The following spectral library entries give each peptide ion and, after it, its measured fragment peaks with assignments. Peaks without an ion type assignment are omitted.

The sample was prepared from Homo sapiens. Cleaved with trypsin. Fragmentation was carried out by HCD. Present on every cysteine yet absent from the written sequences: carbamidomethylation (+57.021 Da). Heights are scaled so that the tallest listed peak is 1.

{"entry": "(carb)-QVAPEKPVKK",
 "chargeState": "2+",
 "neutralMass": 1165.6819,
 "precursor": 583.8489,
 "peakList": [[84.0451,0.125,"imm(E-H2O)"],[84.0815,0.227,"imm(K-NH3)"],[101.0714,0.084,"imm(Q)"],[101.1077,0.019,"imm(K)"],[102.0553,0.013,"imm(E)"],[129.1025,0.582,"y1-H2O+"],[130.0865,0.131,"y1-NH3+"],[141.1022,0.026,"int AP-CO"],[143.1181,0.022,"int VA-CO"],[144.0768,0.189,"a1+"],[147.1128,0.188,"y1+"],[169.0974,0.026,"int AP"],[169.1337,0.040,"int PV-CO"],[171.1127,0.014,"int VA"],[172.0717,1.000,"b1+"],[197.1283,0.069,"int PV"],[199.1076,0.040,"int PE-CO"],[209.0916,0.043,"int PE-H2O"],[227.1022,0.124,"int PE"],[228.1709,0.014,"int VK"],[240.1341,0.044,"int EK-H2O"],[243.1453,0.026,"a2+"],[254.1134,0.200,"b2-NH3+"],[257.1977,0.036,"y2-H2O+"],[258.1441,0.016,"int EK"],[271.1399,0.596,"b2+"],[275.2075,0.084,"y2+"],[298.1380,0.038,"int APE"],[325.1529,0.028,"b3-NH3+"],[325.2233,0.167,"int KPV"],[337.1877,0.023,"int PEK-H2O"],[342.1772,0.050,"b3+"],[355.1972,0.189,"int PEK"],[374.2764,0.011,"y3+"],[404.2567,0.038,"y7-H2O++"],[413.2630,0.186,"y7++"],[426.2356,0.041,"int APEK"],[448.7816,0.073,"y8++"],[452.2480,0.015,"int PEKP"],[453.3185,0.056,"y4-H2O+"],[471.3289,0.351,"y4+"],[551.3196,0.081,"int PEKPV"],[599.4237,0.113,"y5+"],[679.4156,0.075,"int PEKPVK"],[728.4641,0.035,"y6+"],[807.5066,0.029,"y7-H2O+"],[825.5183,0.416,"y7+"],[878.5524,0.015,"y8-H2O+"],[896.5558,0.165,"y8+"],[995.6243,0.063,"y9+"]]}
Conf.: high

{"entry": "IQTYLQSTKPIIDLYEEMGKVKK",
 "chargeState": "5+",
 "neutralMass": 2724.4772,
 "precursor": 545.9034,
 "peakList": [[129.1023,0.859,"y1-H2O+"],[130.0862,0.200,"y1-NH3+"],[130.1074,0.049,"y1-H2O+ 13C"],[136.0757,1.000,"imm(Y)"],[147.1125,0.318,"y1+"],[183.1491,0.273,"int PI-CO"],[186.1242,0.068,"int GK"],[201.1233,0.313,"int ID-CO"],[211.1437,0.227,"int PI"],[212.1025,0.060,"int QT-H2O"],[225.1233,0.204,"b2-NH3+"],[228.1712,0.089,"int KV"],[229.1186,0.076,"int ID"],[230.1153,0.053,"int QT"],[230.1498,0.087,"int TK"],[237.1234,0.338,"int TY-CO"],[242.1503,0.688,"b2+"],[257.1975,0.050,"y2-H2O+"],[265.1165,0.362,"int TY"],[275.2077,0.109,"y2+"],[293.1142,0.225,"int YE"],[324.2289,0.088,"int PII"],[325.1874,0.311,"b3-H2O+"],[339.2390,0.090,"int KPI"],[343.1982,0.298,"b3+"],[345.7182,0.050,"y6++"],[371.1969,0.062,"y9+++"],[374.2746,0.077,"y3+"],[378.2011,0.106,"int TYL"],[416.2314,0.064,"int MGKV"],[422.1539,0.117,"int YEE"],[439.2538,0.095,"int PIID"],[465.7544,0.104,"y8-H2O++"],[474.7617,0.108,"y8++"],[488.2492,0.366,"b4-H2O+"],[506.2608,0.407,"b4+"],[556.2917,0.705,"y9++"],[559.3892,0.201,"y5+"],[601.3345,0.080,"b5-H2O+"],[612.8358,0.248,"y10++"],[619.3448,0.108,"b5+"],[628.8414,0.057,"b11-NH3++"],[660.3750,0.060,"y17+++"],[661.3509,0.199,"y11-H2O++"],[670.3464,0.456,"y11++"],[690.4308,0.301,"y6+"],[747.4117,0.068,"b6+"],[751.4183,0.076,"b13++"],[801.4712,0.069,"y7-H2O+"],[819.4769,0.293,"y7+"],[831.9529,0.093,"y14++"],[948.5161,0.235,"y8+"],[1111.5823,0.171,"y9+"]]}
Conf.: high